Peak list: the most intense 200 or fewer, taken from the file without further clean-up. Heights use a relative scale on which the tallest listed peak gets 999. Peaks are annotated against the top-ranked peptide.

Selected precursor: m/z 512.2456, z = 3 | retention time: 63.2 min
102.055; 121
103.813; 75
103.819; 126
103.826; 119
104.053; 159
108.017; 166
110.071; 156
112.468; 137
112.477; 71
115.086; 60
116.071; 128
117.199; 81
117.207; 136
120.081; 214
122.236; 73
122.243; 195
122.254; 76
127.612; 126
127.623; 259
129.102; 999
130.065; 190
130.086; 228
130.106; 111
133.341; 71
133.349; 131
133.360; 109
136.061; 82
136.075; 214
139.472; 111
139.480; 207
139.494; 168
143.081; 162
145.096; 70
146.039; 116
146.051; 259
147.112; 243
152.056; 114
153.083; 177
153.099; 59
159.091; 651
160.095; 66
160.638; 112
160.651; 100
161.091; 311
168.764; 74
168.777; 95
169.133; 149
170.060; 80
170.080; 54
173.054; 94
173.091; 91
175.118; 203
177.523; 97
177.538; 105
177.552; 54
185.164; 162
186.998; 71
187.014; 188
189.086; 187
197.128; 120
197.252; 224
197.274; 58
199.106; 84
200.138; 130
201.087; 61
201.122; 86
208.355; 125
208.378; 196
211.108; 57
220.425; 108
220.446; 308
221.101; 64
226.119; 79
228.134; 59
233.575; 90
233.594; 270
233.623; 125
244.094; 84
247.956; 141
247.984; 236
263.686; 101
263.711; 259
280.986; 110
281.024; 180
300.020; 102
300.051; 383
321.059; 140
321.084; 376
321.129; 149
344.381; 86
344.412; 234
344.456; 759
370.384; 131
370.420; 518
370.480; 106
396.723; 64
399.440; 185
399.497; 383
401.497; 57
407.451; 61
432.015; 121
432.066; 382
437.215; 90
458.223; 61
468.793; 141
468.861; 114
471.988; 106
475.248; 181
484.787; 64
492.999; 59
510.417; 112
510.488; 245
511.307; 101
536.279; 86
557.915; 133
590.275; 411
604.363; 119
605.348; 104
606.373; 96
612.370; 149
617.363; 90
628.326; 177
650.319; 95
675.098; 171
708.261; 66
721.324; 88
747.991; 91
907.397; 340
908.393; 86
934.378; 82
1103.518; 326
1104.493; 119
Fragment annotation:
102.055 imm. E
104.053 imm. M
129.102 y1-H2O
130.065 y2-NH3(2+)
130.086 y1-NH3
130.106 y1-H2O iso1
147.112 y1
159.091 imm. W
160.095 imm. W iso1
161.091 a2
189.086 b2
458.223 y4-NH3
475.248 y4
590.275 y5
628.326 b6
907.397 y7
908.393 y7 iso1
1103.518 y9
Putative peptide: TSDKPVWMDQAEK
Conf.: 0.99
Competing matches: none
Modified residues: none
Chemical formula: C66H103N17O23S
Mass error: +1.1 ppm
Share of listed intensity explained: 23%
Protein match: Uncharacterized protein YbfA (ybfA, P0AAU3)
Order not fixed by the main ion series: T1-S2, D3-K4, P5-V6, W7-M8, Q10-E12

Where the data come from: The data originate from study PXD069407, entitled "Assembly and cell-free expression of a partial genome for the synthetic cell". The sample was digested using trypsin. Mass spectrometer used: Q Exactive.